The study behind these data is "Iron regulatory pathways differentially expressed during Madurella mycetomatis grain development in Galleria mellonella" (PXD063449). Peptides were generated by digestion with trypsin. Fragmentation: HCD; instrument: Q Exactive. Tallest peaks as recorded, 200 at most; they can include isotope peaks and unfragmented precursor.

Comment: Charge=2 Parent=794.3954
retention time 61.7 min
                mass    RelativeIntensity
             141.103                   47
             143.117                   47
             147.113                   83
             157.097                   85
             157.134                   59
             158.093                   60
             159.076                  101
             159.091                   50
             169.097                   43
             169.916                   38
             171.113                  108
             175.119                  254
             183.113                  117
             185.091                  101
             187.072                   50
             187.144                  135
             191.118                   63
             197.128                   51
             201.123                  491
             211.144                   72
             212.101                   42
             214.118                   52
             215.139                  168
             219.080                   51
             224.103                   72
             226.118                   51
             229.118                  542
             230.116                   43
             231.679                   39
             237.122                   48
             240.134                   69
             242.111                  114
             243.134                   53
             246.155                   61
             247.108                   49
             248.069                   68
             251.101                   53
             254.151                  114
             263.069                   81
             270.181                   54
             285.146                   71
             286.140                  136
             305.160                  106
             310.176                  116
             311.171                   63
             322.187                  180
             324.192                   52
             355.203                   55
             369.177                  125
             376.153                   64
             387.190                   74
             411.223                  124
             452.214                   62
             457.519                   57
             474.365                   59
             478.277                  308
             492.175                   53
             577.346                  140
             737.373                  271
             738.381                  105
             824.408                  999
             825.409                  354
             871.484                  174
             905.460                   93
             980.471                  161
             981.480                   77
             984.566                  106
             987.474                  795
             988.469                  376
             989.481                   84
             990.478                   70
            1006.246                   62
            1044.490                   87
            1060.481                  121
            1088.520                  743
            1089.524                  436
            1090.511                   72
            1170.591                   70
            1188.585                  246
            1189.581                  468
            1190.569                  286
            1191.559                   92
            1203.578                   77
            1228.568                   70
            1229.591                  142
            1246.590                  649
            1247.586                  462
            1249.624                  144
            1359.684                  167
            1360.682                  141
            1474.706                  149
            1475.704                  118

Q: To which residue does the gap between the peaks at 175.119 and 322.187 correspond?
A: The peaks are 147.068 apart, matching phenylalanine (F) with residue mass 147.068.

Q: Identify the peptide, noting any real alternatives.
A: IDLGTTYSC[Carbamidomethyl]VGVFR
Estimated confidence: 99%
Also possible: none

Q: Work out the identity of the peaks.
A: internal LG-CO = 143.117; internal VG = 157.097; y1-NH3 = 158.093; internal GT = 159.076; internal LG = 171.113; y1 = 175.119; a2 = 201.123; b2 = 229.118; internal SC[Carbamidomethyl] = 248.069; internal YS = 251.101; internal DLG = 286.140; y2-NH3 = 305.160; y2 = 322.187; b3-H2O = 324.192; internal DLGT = 387.190; y4 = 478.277; y5 = 577.346; y6 = 737.373; y6 M+1 = 738.381; y7 = 824.408; y7 M+1 = 825.409; y8 = 987.474; y8 M+1 = 988.469; y8 M+2 = 989.481; y8 M+3 = 990.478; y9 = 1088.520; y9 M+1 = 1089.524; y11-H2O = 1228.568; y11 = 1246.590; y11 M+1 = 1247.586; y12 = 1359.684; y12 M+1 = 1360.682; y13 = 1474.706; y13 M+1 = 1475.704

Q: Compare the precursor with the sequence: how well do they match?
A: The computed m/z is 794.3954; the error is therefore 0.0 ppm.

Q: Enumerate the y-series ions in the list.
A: y1, y2, y4, y5, y6, y7, y8, y9, y11, y12 and y13.